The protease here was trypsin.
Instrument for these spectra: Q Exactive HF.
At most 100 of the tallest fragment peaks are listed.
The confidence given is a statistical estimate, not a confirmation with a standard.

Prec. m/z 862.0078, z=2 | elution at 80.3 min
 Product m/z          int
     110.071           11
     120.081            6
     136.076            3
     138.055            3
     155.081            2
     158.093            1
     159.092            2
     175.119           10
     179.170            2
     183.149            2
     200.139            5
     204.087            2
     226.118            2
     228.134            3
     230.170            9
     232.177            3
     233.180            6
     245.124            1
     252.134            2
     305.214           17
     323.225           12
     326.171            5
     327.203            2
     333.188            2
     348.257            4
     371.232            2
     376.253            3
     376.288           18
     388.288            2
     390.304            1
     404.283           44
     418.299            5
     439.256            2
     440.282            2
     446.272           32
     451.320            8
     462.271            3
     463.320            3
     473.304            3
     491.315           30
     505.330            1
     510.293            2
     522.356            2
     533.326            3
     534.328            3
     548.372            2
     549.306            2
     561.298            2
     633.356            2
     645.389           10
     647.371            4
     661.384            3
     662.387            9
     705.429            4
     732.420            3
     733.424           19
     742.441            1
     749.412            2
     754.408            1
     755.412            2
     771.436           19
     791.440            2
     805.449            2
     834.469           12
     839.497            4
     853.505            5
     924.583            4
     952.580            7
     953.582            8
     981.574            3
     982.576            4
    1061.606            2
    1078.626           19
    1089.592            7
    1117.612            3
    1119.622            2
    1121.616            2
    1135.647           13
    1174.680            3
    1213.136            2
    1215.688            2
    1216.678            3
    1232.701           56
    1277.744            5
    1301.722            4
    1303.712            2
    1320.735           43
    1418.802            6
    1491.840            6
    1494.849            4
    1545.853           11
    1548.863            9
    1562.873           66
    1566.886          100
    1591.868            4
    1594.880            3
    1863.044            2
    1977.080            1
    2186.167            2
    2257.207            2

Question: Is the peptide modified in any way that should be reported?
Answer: Yes. Modification list: a TMTpro tag on the N-terminus.

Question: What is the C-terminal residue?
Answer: R, that is, arginine.

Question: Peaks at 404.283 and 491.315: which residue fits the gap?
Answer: gap=87.032; residue=serine (S); residue mass=87.032

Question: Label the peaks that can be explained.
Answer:
mz,ion
175.119,y1
333.188,y3
446.272,y4
561.298,y5
771.436,y7
981.574,y9
1078.626,y10
1135.647,y11
1232.701,y12
404.283,b1
491.315,b2
645.389,b4
742.441,b5
839.497,b6
952.580,b7
1277.744,b10
158.093,y1-NH3
245.124,y2-NH3
754.408,y7-NH3
1061.606,y10-NH3
1301.722,y13-H2O
473.304,b2-H2O
376.288,a1
463.320,a2
924.583,a7
252.134,internal PGP
326.171,internal PLD
439.256,internal IPLD
462.271,internal PGPPI
510.293,internal PLDIA
305.214,cleaved tag
953.582,b7 isotope

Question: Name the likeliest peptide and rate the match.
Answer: (tmtpro)-VSPGPPIPLDIASR - almost certain, 99%

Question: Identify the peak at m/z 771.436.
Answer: Peak m/z 771.436 -> y7: the last 7 residues (PLDIASR), charge 1+.

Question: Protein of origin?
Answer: Human immunodeficiency virus type I enhancer-binding protein 2 homolog (Hivep2, Q00900), residues 295 to 308.

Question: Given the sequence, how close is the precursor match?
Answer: The m/z calculates to 862.0073, so the error is +0.6 ppm.

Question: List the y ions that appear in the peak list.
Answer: y1, y3, y4, y5, y7, y9, y10, y11 and y12.